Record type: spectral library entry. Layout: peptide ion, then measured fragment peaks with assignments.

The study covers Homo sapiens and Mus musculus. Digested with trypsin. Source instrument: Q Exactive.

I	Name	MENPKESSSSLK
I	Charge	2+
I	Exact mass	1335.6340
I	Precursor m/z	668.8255
m/e       Int.      ion
=============================
98.054    13.8
104.053   27.9      imm(M)
110.071   16.5
129.102   100.0     y1-H2O
130.086   14.6      y1-NH3
147.113   47.6      y1
167.055   12.2
225.043   10.7
226.155   23.9      internal PK
233.095   37.3      a2
244.093   11.7      internal EN
244.166   10.7
260.197   12.2      y2
261.090   63.4      b2
279.135   42.2
355.068   15.3
359.028   46.0
361.024   38.2
374.681   10.7
375.134   30.8      b3
383.685   14.8
431.089   11.2
433.234   11.3      y8(2+)
481.762   38.0      y9(2+)
529.258   12.6      internal PKESS
529.768   19.5
538.781   60.7      y10(2+)
603.304   24.2      y11(2+)
608.324   12.2      y6
659.824   22.9      precursor-H2O(2+)
660.314   30.2      precursor-NH3(2+)
679.323   11.3
737.367   28.2      y7
742.788   11.3
816.391   11.2
865.462   13.1      y8
962.516   83.9      y9
1057.505  24.0
1076.554  13.1      y10
1339.683  11.4
Assignment confidence: 0.99

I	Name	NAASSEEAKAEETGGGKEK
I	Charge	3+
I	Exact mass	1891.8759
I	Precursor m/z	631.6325
m/e       Int.      ion
=============================
141.066   15.0
147.113   20.9      y1
158.092   78.6      a2
169.061   7.5       b2-NH3
175.119   32.5
183.076   8.9
186.087   63.4      b2
200.103   11.6
240.098   9.4       b3-NH3
257.124   21.9      b3
262.151   17.8
516.293   28.5
567.293   7.9       y11(2+)
575.319   14.0      y6
602.813   8.7       y12(2+)
609.326   9.1
614.289   8.8
622.287   11.0
622.832   19.4
667.333   8.9       y13(2+)
667.839   9.9       y13(2+) M+1
676.365   12.1      y7
684.301   10.4
731.857   11.2      y14(2+)
747.379   11.5
755.343   10.6
775.369   27.5      y15(2+)
805.410   11.3      y8
809.886   10.3      y16-H2O(2+)
818.885   76.5      y16(2+)
845.406   15.0      y17-H2O(2+)
854.406   100.0     y17(2+)
855.420   11.0
856.382   8.1
889.930   11.0      y18(2+)
894.922   17.1
1005.486  27.5      y10
1062.511  10.0
1087.560  9.7
1204.615  8.3       y12
Assignment confidence: 0.99